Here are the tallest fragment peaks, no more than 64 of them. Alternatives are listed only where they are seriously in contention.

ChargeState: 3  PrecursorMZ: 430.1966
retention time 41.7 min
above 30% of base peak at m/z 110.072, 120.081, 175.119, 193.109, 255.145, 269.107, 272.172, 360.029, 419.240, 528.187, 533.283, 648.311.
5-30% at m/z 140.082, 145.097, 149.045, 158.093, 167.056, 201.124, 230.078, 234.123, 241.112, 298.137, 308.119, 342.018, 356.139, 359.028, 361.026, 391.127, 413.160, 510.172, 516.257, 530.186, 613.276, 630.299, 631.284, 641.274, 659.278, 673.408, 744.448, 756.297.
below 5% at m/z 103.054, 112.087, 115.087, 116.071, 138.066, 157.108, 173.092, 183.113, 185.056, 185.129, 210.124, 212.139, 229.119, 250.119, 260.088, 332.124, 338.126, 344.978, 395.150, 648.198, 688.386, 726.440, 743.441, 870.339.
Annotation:
mz,ion
110.072,imm. H
112.087,imm. R-NH3
120.081,imm. F
157.108,y1-H2O
158.093,y1-NH3
175.119,y1
201.124,DI-CO internal
210.124,y3²⁺
229.119,DI internal
230.078,DN internal
241.112,a2
255.145,y2-NH3
260.088,SGD internal
269.107,b2
272.172,y2
338.126,b3-H2O
356.139,b3
391.127,MSGD internal
395.150,b4-H2O
413.160,b4
419.240,y3
510.172,b5-H2O
516.257,y4-NH3
528.187,b5
533.283,y4
613.276,a6
630.299,y5-H2O
631.284,y5-NH3
641.274,b6
648.311,y5
756.297,b7
870.339,b8
Match: HMSGDIDNFPR
Confidence: high, 99%
Close rivals: none found
Calculated mass: 1287.5666 Da
Bond coverage: 9 of 10
Measured neutral mass: 1287.568 Da

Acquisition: Protease: trypsin. The instrument in this experiment was Q Exactive HF; ions were fragmented by HCD.